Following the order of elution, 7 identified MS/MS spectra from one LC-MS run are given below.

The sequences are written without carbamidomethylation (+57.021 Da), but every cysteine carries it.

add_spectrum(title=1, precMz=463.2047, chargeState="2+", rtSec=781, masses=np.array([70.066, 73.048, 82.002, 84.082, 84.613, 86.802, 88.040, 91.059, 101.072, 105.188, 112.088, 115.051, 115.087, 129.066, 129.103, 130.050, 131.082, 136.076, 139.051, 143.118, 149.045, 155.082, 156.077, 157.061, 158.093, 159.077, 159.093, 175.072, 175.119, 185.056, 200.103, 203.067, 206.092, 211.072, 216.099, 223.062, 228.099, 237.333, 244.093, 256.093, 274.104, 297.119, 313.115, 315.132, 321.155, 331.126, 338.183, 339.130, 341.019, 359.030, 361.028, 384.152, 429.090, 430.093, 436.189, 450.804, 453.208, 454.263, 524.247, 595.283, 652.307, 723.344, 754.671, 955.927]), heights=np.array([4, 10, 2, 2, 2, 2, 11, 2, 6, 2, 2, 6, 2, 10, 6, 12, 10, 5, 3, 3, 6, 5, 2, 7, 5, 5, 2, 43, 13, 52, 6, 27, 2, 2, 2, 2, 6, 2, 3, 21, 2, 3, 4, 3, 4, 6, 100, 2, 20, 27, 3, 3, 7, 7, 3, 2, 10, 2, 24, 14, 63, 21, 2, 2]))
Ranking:
1. DSAGAADYR 99%
Modifications: none
Measured neutral mass: 924.395 Da
Interpreted peaks:
- 175.12: y1
- 338.18: y2
- 453.21: y3
- 524.25: y4
- 595.28: y5
- 652.31: y6
- 723.34: y7
- 203.07: b2
- 274.10: b3
- 331.13: b4
- 158.09: y1-NH3
- 321.16: y2-NH3
- 185.06: b2-H2O
- 256.09: b3-H2O
- 313.12: b4-H2O
- 384.15: b5-H2O
- 88.04: a1
- 175.07: a2
- 101.07: int(AG-CO)
- 129.07: int(AG)
- 131.08: int(SA-CO)
- 159.08: int(SA)
- 200.10: int(AGA)
- 216.10: int(SAG)
- 315.13: int(GAAD)
- 112.09: immonium R-NH3
- 136.08: immonium Y

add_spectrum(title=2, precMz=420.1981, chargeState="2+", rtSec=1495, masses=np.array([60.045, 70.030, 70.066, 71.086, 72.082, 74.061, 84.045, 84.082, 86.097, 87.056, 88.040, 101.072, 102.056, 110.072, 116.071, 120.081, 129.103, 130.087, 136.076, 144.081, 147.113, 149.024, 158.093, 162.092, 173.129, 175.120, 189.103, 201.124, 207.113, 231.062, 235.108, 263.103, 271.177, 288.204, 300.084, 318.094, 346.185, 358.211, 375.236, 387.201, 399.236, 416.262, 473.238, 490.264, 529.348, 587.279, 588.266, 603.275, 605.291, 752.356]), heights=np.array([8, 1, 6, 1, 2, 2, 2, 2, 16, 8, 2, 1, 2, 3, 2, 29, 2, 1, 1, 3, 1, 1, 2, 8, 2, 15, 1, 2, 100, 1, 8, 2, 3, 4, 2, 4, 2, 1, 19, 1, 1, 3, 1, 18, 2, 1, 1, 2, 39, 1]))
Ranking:
1. SFDDSIR 99%
Modifications: none
Measured neutral mass: 838.382 Da
Interpreted peaks:
- 175.12: y1
- 288.20: y2
- 375.24: y3
- 490.26: y4
- 605.29: y5
- 752.36: y6
- 235.11: b2
- 158.09: y1-NH3
- 271.18: y2-NH3
- 358.21: y3-NH3
- 473.24: y4-NH3
- 587.28: y5-H2O
- 588.27: y5-NH3
- 60.05: a1
- 207.11: a2
- 173.13: int(SI-CO)
- 201.12: int(SI)
- 231.06: int(DD)
- 263.10: int(FD)
- 300.08: int(DDS-H2O)
- 318.09: int(DDS)
- 86.10: immonium L/I
- 88.04: immonium D
- 120.08: immonium F

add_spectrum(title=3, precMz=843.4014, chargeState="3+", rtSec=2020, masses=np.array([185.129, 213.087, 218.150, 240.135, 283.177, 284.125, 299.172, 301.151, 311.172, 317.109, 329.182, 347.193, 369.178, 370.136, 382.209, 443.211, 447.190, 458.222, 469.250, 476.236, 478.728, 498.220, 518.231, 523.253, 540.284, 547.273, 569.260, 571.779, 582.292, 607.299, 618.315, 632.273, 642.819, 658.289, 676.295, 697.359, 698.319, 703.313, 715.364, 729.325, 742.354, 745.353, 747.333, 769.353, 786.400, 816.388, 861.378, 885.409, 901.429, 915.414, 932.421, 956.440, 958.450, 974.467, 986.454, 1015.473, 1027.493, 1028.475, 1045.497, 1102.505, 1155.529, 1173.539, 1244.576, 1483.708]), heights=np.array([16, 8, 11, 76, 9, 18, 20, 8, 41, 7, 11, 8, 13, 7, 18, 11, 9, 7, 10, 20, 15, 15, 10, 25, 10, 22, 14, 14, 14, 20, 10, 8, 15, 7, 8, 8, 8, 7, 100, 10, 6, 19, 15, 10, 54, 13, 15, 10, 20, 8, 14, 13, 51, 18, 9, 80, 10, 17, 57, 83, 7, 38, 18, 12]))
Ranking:
1. IANPDAYASAAPAAAASGGDAPAAEEAK 99%
Modifications: none
Taxon: Gibberella zeae
Measured neutral mass: 2527.182 Da
Interpreted peaks:
- 218.15: y2
- 347.19: y3
- 476.24: y4
- 547.27: y5
- 618.32: y6
- 715.36: y7
- 786.40: y8
- 901.43: y9
- 958.45: y10
- 1015.47: y11
- 1102.51: y12
- 1173.54: y13
- 1244.58: y14
- 1483.71: y17
- 742.35: y17++
- 185.13: b2
- 299.17: b3
- 582.29: b6
- 745.35: b7
- 816.39: b8
- 974.47: b10
- 1045.50: b11
- 329.18: y3-H2O
- 458.22: y4-H2O
- 697.36: y7-H2O
- 1155.53: y13-H2O
- 885.41: b9-H2O
- 1027.49: b11-H2O
- 1028.48: b11-NH3
- 213.09: int(PD)
- 240.14: int(AAP)
- 284.13: int(PDA)
- 301.15: int(ASAA)
- 311.17: int(AAPA)
- 317.11: int(SGGD)
- 369.18: int(PAAE)
- 382.21: int(PAAAA)
- 447.19: int(PDAY)
- 498.22: int(PAAEE)
- 569.26: int(PAAEEA)

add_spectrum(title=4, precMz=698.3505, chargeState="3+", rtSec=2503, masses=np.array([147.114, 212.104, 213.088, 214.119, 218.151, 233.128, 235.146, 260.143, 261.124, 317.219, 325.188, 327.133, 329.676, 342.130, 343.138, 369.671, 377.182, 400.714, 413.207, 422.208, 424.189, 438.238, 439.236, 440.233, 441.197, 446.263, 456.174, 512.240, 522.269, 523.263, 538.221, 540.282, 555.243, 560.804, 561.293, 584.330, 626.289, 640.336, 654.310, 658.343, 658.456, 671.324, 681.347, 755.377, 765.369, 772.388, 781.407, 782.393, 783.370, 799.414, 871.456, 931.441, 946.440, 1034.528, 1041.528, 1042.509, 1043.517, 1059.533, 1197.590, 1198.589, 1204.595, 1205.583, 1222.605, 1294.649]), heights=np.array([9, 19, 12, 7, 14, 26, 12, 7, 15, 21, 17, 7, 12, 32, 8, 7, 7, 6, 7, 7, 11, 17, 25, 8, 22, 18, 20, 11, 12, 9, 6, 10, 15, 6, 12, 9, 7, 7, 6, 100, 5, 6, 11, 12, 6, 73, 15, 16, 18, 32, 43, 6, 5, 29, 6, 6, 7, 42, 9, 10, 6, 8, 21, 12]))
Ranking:
1. KMPNLNTPYYVNPDEVAK 99%
Modifications: none
Taxon: Gibberella zeae
Measured neutral mass: 2092.030 Da
Interpreted peaks:
- 147.11: y1
- 218.15: y2
- 317.22: y3
- 446.26: y4
- 561.29: y5
- 658.34: y6
- 329.68: y6++
- 772.39: y7
- 871.46: y8
- 1034.53: y9
- 1197.59: y10
- 1294.65: y11
- 755.38: y13++
- 260.14: b2
- 584.33: b5
- 799.41: b7
- 1059.53: b9
- 1222.61: b10
- 640.34: y6-H2O
- 681.35: b6-NH3
- 781.41: b7-H2O
- 782.39: b7-NH3
- 440.23: b8-NH3++
- 1041.53: b9-H2O
- 1042.51: b9-NH3
- 1204.60: b10-H2O
- 1205.58: b10-NH3
- 212.10: int(PN)
- 213.09: int(PD)
- 214.12: int(VN)
- 233.13: int(PY-CO)
- 261.12: int(PY)
- 325.19: int(PNL)
- 327.13: int(YY)
- 342.13: int(PDE)
- 377.18: int(YVN)
- 424.19: int(PYY)
- 441.20: int(PDEV)
- 456.17: int(NPDE)
- 512.24: int(PDEVA)
- 540.28: int(PNLNT)
- 1043.52: b9-NH3 13C
- 1198.59: y10 13C

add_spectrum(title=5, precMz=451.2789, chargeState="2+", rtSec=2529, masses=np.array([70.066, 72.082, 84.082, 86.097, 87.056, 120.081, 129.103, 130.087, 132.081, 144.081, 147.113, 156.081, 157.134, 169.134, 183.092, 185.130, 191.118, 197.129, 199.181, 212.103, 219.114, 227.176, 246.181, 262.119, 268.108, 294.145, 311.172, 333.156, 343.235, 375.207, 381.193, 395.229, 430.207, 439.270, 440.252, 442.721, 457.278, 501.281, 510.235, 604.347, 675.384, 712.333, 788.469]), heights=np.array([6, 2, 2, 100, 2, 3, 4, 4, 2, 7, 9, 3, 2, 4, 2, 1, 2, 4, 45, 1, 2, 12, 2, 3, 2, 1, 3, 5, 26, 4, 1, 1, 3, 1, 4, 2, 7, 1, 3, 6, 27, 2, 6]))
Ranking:
1. LLAFNPVK 99%
Modifications: none
Measured neutral mass: 900.543 Da
Interpreted peaks:
- 147.11: y1
- 246.18: y2
- 343.24: y3
- 457.28: y4
- 604.35: y5
- 675.38: y6
- 788.47: y7
- 227.18: b2
- 129.10: y1-H2O
- 130.09: y1-NH3
- 439.27: y4-H2O
- 440.25: y4-NH3
- 199.18: a2
- 157.13: int(LA-CO)
- 169.13: int(PV-CO)
- 185.13: int(LA)
- 191.12: int(AF-CO)
- 197.13: int(PV)
- 212.10: int(NP)
- 219.11: int(AF)
- 262.12: int(FN)
- 311.17: int(NPV)
- 333.16: int(AFN)
- 430.21: int(AFNP)
- 70.07: immonium P
- 72.08: immonium V
- 84.08: immonium K-NH3
- 86.10: immonium L/I
- 87.06: immonium N
- 120.08: immonium F

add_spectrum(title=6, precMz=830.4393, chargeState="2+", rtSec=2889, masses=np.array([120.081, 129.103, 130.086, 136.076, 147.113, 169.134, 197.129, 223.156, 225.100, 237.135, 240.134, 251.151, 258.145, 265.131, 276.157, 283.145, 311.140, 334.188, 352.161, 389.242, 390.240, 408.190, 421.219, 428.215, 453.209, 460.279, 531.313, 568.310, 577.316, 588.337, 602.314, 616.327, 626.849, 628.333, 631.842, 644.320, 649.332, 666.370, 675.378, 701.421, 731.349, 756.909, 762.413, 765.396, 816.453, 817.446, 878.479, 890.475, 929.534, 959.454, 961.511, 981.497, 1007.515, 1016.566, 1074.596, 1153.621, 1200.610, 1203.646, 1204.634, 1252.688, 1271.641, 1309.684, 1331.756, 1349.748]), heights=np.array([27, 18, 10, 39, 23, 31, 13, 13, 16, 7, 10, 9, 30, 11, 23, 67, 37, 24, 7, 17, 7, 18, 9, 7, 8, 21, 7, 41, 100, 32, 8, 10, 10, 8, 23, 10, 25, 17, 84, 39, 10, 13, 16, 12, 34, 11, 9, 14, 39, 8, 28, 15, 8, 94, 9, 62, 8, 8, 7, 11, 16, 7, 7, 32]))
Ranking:
1. FYPVHSIDIGAALEK 99%
Modifications: none
Taxon: Gibberella zeae
Measured neutral mass: 1658.864 Da
Interpreted peaks:
- 147.11: y1
- 276.16: y2
- 389.24: y3
- 460.28: y4
- 531.31: y5
- 588.34: y6
- 701.42: y7
- 816.45: y8
- 929.53: y9
- 1016.57: y10
- 1153.62: y11
- 577.32: y11++
- 1252.69: y12
- 626.85: y12++
- 1349.75: y13
- 675.38: y13++
- 756.91: y14++
- 311.14: b2
- 408.19: b3
- 644.32: b5
- 731.35: b6
- 959.45: b8
- 1200.61: b11
- 1271.64: b12
- 129.10: y1-H2O
- 130.09: y1-NH3
- 258.15: y2-H2O
- 568.31: y11-H2O++
- 666.37: y13-H2O++
- 283.15: a2
- 616.33: a5
- 169.13: int(PV-CO)
- 197.13: int(PV)
- 225.10: int(HS)
- 237.14: int(VH)
- 334.19: int(PVH)
- 421.22: int(PVHS)
- 453.21: int(HSID)
- 649.33: int(PVHSID)
- 120.08: immonium F
- 136.08: immonium Y

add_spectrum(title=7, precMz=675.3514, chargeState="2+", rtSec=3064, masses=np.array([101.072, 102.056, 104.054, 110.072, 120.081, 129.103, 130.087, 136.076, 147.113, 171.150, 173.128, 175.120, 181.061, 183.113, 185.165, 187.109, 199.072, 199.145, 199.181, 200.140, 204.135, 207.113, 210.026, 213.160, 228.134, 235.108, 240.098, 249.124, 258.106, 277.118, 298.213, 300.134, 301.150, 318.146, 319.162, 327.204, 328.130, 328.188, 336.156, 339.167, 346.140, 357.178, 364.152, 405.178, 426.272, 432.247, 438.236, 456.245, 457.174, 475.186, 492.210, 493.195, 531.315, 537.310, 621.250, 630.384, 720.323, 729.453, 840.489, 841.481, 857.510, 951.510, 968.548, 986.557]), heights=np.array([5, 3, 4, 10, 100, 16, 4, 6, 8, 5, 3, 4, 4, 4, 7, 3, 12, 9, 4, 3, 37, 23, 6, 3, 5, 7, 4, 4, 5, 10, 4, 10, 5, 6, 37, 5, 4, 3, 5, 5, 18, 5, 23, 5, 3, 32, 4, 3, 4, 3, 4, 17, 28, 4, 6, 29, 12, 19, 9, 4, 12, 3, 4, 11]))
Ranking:
1. [Acetyl]-SSFEQVVVIDGK 99%
Modifications: acetylation on the N-terminus
Taxon: Gibberella zeae
Measured neutral mass: 1348.688 Da
Interpreted peaks:
- 147.11: y1
- 204.14: y2
- 319.16: y3
- 432.25: y4
- 531.32: y5
- 630.38: y6
- 729.45: y7
- 857.51: y8
- 986.56: y9
- 364.15: b3
- 493.20: b4
- 621.25: b5
- 720.32: b6
- 129.10: y1-H2O
- 130.09: y1-NH3
- 187.11: y2-NH3
- 301.15: y3-H2O
- 840.49: y8-NH3
- 968.55: y9-H2O
- 199.07: b2-H2O
- 346.14: b3-H2O
- 475.19: b4-H2O
- 102.06: a1
- 336.16: a3
- 171.15: int(VV-CO)
- 185.17: int(VI-CO)
- 199.15: int(VV)
- 200.14: int(QV-CO)
- 207.11: int(SF-CO)
- 213.16: int(VI)
- 228.13: int(QV)
- 235.11: int(SF)
- 249.12: int(FE-CO)
- 277.12: int(FE)
- 298.21: int(VVV)
- 327.20: int(QVV)
- 328.19: int(VID)
- 339.17: int(EQV-H2O)
- 357.18: int(EQV)
- 405.18: int(FEQ)
- 426.27: int(QVVV)
- 456.25: int(EQVV)
- 492.21: int(SFEQ)
- 101.07: immonium Q
- 120.08: immonium F

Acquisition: Sample from Fusarium graminearum. Conditions of this sample: extract: stress granule-enriched fraction. Digested with trypsin. Acquisition instrument: Q Exactive.